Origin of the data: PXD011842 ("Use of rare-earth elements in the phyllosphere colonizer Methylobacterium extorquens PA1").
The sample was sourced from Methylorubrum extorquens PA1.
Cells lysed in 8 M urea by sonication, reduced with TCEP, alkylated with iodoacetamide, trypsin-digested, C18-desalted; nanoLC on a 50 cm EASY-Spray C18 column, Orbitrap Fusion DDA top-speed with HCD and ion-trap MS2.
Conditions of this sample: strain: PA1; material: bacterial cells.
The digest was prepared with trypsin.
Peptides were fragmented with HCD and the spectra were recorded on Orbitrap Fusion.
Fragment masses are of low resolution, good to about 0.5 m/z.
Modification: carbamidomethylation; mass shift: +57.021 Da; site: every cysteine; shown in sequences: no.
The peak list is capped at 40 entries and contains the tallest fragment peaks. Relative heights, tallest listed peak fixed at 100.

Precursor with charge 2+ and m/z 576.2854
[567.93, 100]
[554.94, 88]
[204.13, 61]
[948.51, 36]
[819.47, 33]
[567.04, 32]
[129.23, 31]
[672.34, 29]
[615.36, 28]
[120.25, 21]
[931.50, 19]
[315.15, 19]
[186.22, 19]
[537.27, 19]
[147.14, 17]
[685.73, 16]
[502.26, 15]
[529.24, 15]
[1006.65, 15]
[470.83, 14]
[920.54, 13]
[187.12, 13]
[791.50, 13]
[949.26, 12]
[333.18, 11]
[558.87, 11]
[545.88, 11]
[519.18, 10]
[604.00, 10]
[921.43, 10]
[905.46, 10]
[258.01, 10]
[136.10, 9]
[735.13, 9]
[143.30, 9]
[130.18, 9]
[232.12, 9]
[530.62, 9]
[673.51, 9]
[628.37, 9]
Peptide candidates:
1. (carb)-RCAALGFEGK, probability 65%
Annotation: 129.23 y1-H2O+; 147.14 y1+; 186.22 y2-H2O+; 204.13 y2+; 315.15 y3-H2O+; 333.18 y3+; 502.26 b4+; 537.27 y5+; 567.04 prec-H2O++; 615.36 b5+; 672.34 b6+; 673.51 b6+ 13C; 819.47 b7+; 931.50 b8-NH3+; 948.51 b8+